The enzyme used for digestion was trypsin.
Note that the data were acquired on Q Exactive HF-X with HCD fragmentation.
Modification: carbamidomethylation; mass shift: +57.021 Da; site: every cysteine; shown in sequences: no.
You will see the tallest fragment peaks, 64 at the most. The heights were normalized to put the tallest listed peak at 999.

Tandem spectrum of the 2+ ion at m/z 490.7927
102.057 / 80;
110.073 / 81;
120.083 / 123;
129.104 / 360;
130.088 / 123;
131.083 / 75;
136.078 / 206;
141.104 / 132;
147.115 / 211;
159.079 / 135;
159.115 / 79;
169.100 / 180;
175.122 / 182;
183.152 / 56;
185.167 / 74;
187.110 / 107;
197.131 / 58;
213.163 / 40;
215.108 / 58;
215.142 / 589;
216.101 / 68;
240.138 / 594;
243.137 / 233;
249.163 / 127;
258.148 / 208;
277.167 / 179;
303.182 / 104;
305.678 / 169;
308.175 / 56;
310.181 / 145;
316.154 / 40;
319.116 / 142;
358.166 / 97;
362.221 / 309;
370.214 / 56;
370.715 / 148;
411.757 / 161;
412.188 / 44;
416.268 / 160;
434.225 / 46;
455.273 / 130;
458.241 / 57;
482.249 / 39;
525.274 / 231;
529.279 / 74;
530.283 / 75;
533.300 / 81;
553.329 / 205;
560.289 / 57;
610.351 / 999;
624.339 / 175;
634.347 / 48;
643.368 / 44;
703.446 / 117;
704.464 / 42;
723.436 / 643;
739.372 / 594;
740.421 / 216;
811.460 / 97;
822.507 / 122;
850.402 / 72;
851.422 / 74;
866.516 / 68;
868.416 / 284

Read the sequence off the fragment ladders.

Neutral precursor mass: 979.571 Da, from m/z 490.7927 at charge 2+.

y series, C-terminal residue first, counted from water plus a proton (19.018):
y1 175.122: +156.104 = R
y2 303.182: +128.060 = Q
y3 416.268: +113.086 = L/I
y4 553.329: +137.061 = H
y5 610.351: +57.022 = G
y6 723.436: +113.085 = L/I
y7 822.507: +99.071 = V
Step from the last y ion to MH+: 158.07 = possibly A + S, or G + T

Beginning at a proton (1.007), read the b ions from the N-terminus:
b2 159.079: +158.072 = possibly A + S, or G + T
b3 258.148: +99.069 = V

Putting the steps together: <gap 158.072>VLGHLQR. This is not a full sequence. Any L could be I.

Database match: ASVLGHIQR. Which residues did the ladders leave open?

AS accounts for the 158.072 gap (calc. 158.069).
Peptide mass: 979.556 Da (calculated).

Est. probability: 99%
Labelled peaks: 175.12 y1 +R, 303.18 y2 +Q, 416.27 y3 +I, 553.33 y4 +H, 277.17 y4++, 610.35 y5 +G, 305.68 y5++, 723.44 y6 +L, 362.22 y6++, 822.51 y7 +V, 411.76 y7++, 455.27 y8++ +S, 159.08 b2 +AS, 258.15 b3 +V, 240.14 b3-H2O, 131.08 a2, 159.12 int SV-CO, 169.10 int SV-H2O, 185.17 int VL-CO, 187.11 int SV, 213.16 int VL, 308.18 int LGH, 110.07 imm H